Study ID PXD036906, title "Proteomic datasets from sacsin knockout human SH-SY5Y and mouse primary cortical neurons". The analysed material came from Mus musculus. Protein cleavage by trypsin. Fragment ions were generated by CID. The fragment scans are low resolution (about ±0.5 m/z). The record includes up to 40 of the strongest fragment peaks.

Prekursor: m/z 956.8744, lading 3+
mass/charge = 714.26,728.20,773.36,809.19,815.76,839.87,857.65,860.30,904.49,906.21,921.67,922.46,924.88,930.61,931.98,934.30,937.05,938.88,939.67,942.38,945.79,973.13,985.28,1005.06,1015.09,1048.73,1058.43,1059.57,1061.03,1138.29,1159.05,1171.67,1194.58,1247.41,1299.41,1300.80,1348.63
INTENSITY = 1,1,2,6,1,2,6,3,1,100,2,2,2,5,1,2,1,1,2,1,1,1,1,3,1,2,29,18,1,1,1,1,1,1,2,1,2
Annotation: 809.19 y16 2+; 857.65 y17 2+; 906.21 y18 2+; 1005.06 y20 2+; 1048.73 y21 2+; 773.36 b5; 860.30 b6; 1058.43 b8; 1059.57 b8 iso1
Peptide: (tmt)-TPVFVSPTPPPPPPPLPSALSTSSLR, 0.90
Elemental formula: C131[13C]4H215N30[15N]O37; Calculated monoisotopic mass: 2867.6000 Da; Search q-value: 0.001; Source protein: Actin-binding protein WASF1 (Wasf1, Q8R5H6); Taxon: Mus musculus; Residues whose order the peaks leave open: T1-V5, P7-T8, P11-R26